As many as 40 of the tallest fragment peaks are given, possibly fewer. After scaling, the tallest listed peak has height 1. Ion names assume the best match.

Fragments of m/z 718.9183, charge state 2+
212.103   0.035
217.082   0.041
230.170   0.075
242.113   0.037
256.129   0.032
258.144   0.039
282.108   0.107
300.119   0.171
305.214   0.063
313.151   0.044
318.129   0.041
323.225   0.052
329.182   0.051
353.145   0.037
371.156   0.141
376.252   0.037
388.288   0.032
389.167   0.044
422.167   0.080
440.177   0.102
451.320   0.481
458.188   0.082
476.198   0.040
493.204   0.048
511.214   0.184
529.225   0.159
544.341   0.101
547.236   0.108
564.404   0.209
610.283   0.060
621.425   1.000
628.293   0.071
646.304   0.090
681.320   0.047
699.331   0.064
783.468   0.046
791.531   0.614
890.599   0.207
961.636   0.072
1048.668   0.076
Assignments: y1 +K(+304.21) 451.320 | y2 +L 564.404 | y3 +G 621.425 | y5 +AV 791.531 | y6 +V 890.599 | y7 +A 961.636 | y8 +S 1048.668 | b2 +DT 217.082 | b3 +T 318.129 | b4 +A 389.167 | b5 +S 476.198 | b6 +A 547.236 | b7 +V 646.304 | b3-H2O 300.119 | b4-H2O 371.156 | b5-H2O 458.188 | b6-H2O 529.225 | b7-H2O 628.293 | b8-H2O 699.331 | int. SAV 258.144 | int. ASAV 329.182 | whole tag 305.214
Peptide: DTTASAVAVGLK(+304.21)
Assignment confidence: 0.99
Calculated mass: 1435.8207 Da
Bonds covered: 9 of 11
Stretches of unproven order: D1-T2, A8-V9

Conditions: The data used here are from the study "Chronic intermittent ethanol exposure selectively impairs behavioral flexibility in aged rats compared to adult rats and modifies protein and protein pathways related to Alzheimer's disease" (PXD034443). Species: Rattus norvegicus. The sample: material: hippocampus; time: young adult (8 weeks old at start); tmt mix: ethanol gavage and water gavage rats; fraction: 20. Digestion protease: trypsin. Recorded on Q Exactive HF.